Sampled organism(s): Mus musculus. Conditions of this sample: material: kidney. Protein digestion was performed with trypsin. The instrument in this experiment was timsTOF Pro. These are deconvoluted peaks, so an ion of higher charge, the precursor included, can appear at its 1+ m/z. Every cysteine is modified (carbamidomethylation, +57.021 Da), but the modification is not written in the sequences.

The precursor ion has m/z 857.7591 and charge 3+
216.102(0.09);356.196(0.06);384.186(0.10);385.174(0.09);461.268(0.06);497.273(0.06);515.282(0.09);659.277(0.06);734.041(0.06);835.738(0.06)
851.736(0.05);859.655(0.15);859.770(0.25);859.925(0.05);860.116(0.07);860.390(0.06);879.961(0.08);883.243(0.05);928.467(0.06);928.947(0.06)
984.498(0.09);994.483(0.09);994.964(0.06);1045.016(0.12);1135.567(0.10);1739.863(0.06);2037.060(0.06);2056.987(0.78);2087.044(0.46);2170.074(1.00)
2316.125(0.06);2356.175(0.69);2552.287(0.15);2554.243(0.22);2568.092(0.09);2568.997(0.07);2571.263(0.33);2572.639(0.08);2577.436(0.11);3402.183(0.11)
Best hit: no reliable match
Neutral mass: 2570.255 Da